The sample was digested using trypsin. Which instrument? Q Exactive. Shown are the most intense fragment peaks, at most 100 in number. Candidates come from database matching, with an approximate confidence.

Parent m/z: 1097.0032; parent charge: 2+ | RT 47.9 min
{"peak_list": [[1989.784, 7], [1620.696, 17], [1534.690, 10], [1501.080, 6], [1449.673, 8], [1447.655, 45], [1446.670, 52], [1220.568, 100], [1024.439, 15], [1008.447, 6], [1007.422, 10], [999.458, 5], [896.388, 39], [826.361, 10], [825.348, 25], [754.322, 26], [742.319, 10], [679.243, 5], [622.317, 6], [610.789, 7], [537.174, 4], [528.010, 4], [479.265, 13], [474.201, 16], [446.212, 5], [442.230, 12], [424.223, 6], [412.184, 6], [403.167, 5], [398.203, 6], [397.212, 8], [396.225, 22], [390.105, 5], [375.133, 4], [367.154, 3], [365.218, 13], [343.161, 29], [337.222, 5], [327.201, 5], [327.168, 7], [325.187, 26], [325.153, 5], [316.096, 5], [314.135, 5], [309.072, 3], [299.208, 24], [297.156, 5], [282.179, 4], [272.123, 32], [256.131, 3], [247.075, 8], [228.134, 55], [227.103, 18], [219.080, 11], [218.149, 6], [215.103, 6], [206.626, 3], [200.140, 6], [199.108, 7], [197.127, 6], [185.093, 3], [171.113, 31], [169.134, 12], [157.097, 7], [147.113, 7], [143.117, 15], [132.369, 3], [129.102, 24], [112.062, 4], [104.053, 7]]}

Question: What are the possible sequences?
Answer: VAGVDMSSPEPVQAAC[Carbamidomethyl]DNFAK (0.99)

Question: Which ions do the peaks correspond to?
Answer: y1 (147.113), y2 (218.149), y3 (365.218), y4 (479.265), y6 (754.322), y7 (825.348), y8 (896.388), y9 (1024.439), y11 (1220.568), y11^2+ (610.789), y13 (1446.670), b2 (171.113), b3 (228.134), b4 (327.201), b5 (442.230), y1-H2O (129.102), y9-NH3 (1007.422), b5-H2O (424.223), a2 (143.117), a3 (200.140), a4 (299.208), internal GV (157.097), internal PV-CO (169.134), internal SP (185.093), internal PV (197.127), internal PE-CO (199.108), internal VD (215.103), internal MS (219.080), internal PE (227.103), internal DM (247.075), internal GVD (272.123), internal SPE (314.135), internal PVQ (325.187), internal AGVD (343.161), internal C[Carbamidomethyl]DN (390.105), internal PVQA (396.225), internal GVDM (403.167), internal C[Carbamidomethyl]DNF (537.174), internal PEPVQA (622.317), imm M (104.053)

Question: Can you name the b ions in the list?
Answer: b2, b3, b4 and b5.

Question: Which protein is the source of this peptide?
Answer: Oligopeptidase F (pepF, S5ZZB5, Treponema pedis), residues 578 to 598.

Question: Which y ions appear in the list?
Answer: y1, y2, y3, y4, y6, y7, y8, y9, y11 and y13.

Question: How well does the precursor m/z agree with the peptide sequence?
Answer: The m/z should be 1097.0012 in theory, so the error is +1.8 ppm.